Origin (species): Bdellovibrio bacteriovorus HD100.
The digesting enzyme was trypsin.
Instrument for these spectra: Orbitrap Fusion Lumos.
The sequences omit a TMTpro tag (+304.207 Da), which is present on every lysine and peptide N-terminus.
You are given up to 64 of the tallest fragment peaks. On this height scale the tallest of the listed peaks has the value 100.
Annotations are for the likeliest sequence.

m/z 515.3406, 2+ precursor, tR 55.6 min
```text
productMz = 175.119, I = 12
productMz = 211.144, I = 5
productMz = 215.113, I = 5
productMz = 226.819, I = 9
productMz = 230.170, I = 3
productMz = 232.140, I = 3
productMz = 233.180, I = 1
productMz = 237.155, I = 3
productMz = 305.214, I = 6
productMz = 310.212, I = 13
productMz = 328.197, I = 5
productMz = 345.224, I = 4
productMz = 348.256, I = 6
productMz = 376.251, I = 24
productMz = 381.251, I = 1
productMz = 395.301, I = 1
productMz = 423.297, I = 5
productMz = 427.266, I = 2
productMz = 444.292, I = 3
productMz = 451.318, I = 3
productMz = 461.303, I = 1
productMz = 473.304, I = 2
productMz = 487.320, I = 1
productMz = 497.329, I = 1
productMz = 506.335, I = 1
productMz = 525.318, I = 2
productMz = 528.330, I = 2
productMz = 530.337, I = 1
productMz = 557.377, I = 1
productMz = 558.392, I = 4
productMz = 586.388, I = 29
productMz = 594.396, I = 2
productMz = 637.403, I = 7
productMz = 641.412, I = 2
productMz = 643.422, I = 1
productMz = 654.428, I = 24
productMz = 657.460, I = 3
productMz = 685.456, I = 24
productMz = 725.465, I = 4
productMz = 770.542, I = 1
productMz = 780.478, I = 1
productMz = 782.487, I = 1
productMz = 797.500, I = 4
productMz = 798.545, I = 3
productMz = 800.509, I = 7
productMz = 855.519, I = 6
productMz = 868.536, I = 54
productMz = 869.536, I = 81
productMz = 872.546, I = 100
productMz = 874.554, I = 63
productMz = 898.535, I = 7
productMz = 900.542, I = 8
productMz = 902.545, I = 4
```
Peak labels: 175.12: y1; 215.11: y2-NH3; 232.14: y2; 305.21: whole tag; 310.21: internal-PIV; 328.20: y3-NH3; 345.22: y3; 348.26: a1; 376.25: b1; 423.30: internal-PIVI; 427.27: y4-NH3; 444.29: y4; 473.30: b2; 506.34: parent-H2O 2+; 557.38: y5; 558.39: a3; 586.39: b3; 637.40: y6-NH3; 654.43: y6; 657.46: a4; 685.46: b4; 770.54: a5; 798.55: b5
Candidate: APIVIGR
Estimated confidence: almost certain
Could also be: none found
Mods: only the fixed ones; Elemental formula: C41[13C]7H85N11[15N]2O11; Theoretical neutral mass: 1028.6667 Da; Error: -0.1 ppm; Matched intensity: 33%; Protein match: Urocanate hydratase (hutU, Q6MJM2); Position in protein: 433-439; Protein's organism: Bdellovibrio bacteriovorus; Observed mass: 1028.667 Da; Order not shown by the fragments: none